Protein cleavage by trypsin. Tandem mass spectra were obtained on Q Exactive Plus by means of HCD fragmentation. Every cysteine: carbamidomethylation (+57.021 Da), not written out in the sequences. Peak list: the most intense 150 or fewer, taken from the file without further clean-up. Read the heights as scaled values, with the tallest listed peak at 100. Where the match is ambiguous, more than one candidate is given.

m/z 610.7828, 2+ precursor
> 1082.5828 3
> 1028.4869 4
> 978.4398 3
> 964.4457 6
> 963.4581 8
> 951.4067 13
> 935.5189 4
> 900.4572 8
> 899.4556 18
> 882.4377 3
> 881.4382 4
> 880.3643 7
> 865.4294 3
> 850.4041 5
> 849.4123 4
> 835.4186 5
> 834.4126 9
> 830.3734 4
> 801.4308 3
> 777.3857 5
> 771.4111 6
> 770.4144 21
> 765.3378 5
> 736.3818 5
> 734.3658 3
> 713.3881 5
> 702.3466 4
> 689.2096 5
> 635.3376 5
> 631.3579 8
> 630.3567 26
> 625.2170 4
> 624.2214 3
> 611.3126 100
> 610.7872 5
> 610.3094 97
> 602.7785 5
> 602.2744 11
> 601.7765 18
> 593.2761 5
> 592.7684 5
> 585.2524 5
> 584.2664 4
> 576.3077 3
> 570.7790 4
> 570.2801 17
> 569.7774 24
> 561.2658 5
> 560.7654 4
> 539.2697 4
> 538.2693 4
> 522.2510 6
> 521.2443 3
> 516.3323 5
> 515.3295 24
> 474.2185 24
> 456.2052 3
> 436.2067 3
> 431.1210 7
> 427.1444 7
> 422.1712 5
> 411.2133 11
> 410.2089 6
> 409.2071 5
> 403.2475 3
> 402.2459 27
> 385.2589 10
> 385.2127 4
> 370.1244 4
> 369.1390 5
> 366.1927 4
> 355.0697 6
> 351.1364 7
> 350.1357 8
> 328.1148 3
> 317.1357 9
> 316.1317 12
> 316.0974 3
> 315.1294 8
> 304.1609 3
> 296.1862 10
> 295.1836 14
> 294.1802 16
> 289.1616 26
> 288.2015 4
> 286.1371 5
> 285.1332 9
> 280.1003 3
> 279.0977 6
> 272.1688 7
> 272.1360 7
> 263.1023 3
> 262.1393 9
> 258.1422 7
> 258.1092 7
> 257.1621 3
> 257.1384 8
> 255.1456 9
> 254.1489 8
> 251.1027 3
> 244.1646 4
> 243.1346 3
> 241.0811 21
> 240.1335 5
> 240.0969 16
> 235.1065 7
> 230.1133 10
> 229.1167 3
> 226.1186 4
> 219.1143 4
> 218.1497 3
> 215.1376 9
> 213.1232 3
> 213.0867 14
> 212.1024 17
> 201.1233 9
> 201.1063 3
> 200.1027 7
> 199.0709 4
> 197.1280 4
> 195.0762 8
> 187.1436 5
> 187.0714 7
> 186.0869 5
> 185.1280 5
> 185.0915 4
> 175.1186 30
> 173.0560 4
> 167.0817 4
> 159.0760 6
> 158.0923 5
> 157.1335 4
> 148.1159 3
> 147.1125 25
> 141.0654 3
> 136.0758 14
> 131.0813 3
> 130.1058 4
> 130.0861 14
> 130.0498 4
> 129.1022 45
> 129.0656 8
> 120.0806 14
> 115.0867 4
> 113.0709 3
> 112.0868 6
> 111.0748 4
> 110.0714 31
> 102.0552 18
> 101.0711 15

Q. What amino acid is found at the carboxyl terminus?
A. Arginine [R].

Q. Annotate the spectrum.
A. 175.1186 y1 | 289.1616 y2 | 402.2459 y3 | 515.3295 y4 | 630.3567 y5 | 777.3857 y6 | 834.4126 y7 | 963.4581 y8 | 258.1092 b2 | 158.0923 y1-17 | 272.1360 y2-17 | 770.4144 y7-64 | 899.4556 y8-64 | 240.0969 b2-18 | 241.0811 b2-17 | 369.1390 b3-18 | 370.1244 b3-17 | 427.1444 b4-17 | 689.2096 b6-17 | 101.0711 a1 | 230.1133 a2 | 601.7765 parent-18^2 | 102.0552 E immonium | 112.0868 R-17 immonium | 403.2475 y3 iso1 | 516.3323 y4 iso1 | 602.2744 parent-18^2 iso1 | 602.7785 parent-18^2 iso2 | 631.3579 y5 iso1 | 771.4111 y7-64 iso1 | 835.4186 y7 iso1 | 900.4572 y8-64 iso1

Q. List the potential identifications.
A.
1) QEEGM(ox)DLINR: 99%

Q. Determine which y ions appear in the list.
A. y1, y2, y3, y4, y5, y6, y7 and y8.

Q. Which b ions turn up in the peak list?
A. b2.